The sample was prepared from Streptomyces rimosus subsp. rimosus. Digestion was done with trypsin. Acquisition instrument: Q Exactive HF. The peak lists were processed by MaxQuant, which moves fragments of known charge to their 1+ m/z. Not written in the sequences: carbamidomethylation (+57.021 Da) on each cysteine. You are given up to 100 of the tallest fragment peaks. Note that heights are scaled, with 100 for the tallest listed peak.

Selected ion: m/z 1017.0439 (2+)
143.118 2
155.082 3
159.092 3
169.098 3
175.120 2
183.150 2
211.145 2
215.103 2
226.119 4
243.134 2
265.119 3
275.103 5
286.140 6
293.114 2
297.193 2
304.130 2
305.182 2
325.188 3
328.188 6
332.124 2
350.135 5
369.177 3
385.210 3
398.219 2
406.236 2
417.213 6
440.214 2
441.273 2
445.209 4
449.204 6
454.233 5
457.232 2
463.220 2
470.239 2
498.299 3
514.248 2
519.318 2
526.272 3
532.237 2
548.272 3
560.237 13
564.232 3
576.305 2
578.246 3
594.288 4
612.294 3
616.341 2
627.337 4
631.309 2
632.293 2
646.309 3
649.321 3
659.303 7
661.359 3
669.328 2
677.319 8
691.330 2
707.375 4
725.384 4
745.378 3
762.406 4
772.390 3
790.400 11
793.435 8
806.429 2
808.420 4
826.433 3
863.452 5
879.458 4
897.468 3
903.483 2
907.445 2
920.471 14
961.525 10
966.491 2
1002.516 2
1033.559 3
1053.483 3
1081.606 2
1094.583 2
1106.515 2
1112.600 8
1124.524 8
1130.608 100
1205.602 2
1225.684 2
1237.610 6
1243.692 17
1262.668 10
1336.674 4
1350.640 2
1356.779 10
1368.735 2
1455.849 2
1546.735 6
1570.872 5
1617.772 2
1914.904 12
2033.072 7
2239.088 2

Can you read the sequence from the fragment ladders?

The precursor m/z of 1017.0439 at charge 2+ translates to a neutral mass of 2032.073 Da.

y ladder (C-terminus first), start = water + proton (19.018):
y(n) 305.182: +286.164 = residues left unassigned
y(n) 406.236: +101.054 = T
y(n) 519.318: +113.082 = L/I
y(n) 806.429: +287.111 = a gap that may be T + W (this step gives no order)
y(n) 863.452: +57.023 = G
y(n) 920.471: +57.019 = G
y(n) 1033.559: +113.088 = L/I
y(n) 1130.608: +97.049 = P
y(n) 1243.692: +113.084 = L/I
y(n) 1356.779: +113.087 = L/I
y(n) 1455.849: +99.070 = V
y(n) 1570.872: +115.023 = D
Last y ion to MH+: 462.21 = residues left unassigned

Reading the b ions from the N-terminus, with a proton (1.007) as the start:
b2 293.114: +292.107 = a gap that may be E + Y (this step gives no order)
b3 350.135: +57.021 = G
b4 463.220: +113.085 = L/I
b5 578.246: +115.026 = D
b6 677.319: +99.073 = V
b7 790.400: +113.081 = L/I
b8 903.483: +113.083 = L/I

Putting the steps together: <gap 292.107>GLDVLLPLGG<gap 287.111>LT<gap 286.164>. This is not a full sequence. Each L may be isoleucine.

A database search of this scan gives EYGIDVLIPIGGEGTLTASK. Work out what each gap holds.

292.107 Da is EY, whose residues add up to 292.106.
287.111 Da is EGT, whose residues add up to 287.112.
286.164 Da is ASK, whose residues add up to 286.164.
Peptide mass: 2032.073 Da (calculated).

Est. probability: 99%
Assignments:
183.15	internal-IP-CO
211.15	internal-IP
215.10	internal-DV
265.12	a(2)
275.10	b(2)-H2O
286.14	internal-GID
293.11	b(2)
305.18	y(3)
325.19	internal-PIGG
328.19	internal-IDV
332.12	b(3)-H2O
350.14	b(3)
385.21	internal-GIDV
406.24	y(4)
441.27	internal-IDVL
445.21	b(4)-H2O
449.20	internal-YGID
454.23	internal-PIGGE
463.22	b(4)
519.32	y(5)
560.24	b(5)-H2O
578.25	b(5)
649.32	a(6)
659.30	b(6)-H2O
677.32	b(6)
762.41	a(7)
772.39	b(7)-H2O
790.40	b(7)
806.43	y(8)
863.45	y(9)
903.48	b(8)
920.47	y(10)
1033.56	y(11)
1112.60	y(12)-H2O
1130.61	y(12)
1225.68	y(13)-H2O
1243.69	y(13)
1356.78	y(14)
1455.85	y(15)
1570.87	y(16)